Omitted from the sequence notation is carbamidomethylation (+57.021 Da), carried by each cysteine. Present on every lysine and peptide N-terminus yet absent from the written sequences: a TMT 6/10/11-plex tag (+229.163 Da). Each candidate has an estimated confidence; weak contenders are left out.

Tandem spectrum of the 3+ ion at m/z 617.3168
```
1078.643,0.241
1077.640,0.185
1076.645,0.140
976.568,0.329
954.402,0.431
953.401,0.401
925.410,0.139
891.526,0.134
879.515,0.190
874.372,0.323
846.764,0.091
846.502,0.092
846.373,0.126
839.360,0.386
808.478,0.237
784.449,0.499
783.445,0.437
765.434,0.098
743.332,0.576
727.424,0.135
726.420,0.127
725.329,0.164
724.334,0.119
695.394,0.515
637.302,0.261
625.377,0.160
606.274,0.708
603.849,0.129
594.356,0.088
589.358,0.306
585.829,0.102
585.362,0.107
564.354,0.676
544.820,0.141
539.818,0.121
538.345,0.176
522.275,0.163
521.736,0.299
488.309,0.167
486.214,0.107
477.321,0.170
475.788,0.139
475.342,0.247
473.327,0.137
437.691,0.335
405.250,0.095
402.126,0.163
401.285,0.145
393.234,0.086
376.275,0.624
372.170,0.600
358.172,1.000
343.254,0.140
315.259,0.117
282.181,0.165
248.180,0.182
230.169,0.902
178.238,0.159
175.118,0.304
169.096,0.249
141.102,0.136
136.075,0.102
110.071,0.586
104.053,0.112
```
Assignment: TCDHMPALMSTK
How sure: 99%
Modifications: only the fixed ones
Bonds covered: 9 of 11
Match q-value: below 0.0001
Protein match: Plasmalemma vesicle associated protein (PLVAP, A0ABI8A7S7)
Position in protein: 270-281
Order not fixed by the main ion series: T1-D3
Labelled peaks:
- 104.053: imm. M
- 110.071: imm. H
- 141.102: internal PA-CO
- 169.096: internal PA
- 230.169: intact tag
- 282.181: internal PAL
- 372.170: b4++
- 376.275: y1+
- 437.691: b5++
- 477.321: y2+
- 486.214: b6++
- 521.736: b7++
- 564.354: y3+
- 606.274: b3+
- 695.394: y4+
- 725.329: b4-H2O+
- 743.332: b4+
- 808.478: y5+
- 846.373: a5+
- 874.372: b5+
- 879.515: y6+
- 976.568: y7+

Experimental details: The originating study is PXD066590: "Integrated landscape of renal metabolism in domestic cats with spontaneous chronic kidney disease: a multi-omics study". Source organism: Felis catus. Recorded for this sample: material: kidney cortex. Protein digestion was performed with trypsin. Source instrument: Orbitrap Fusion Lumos.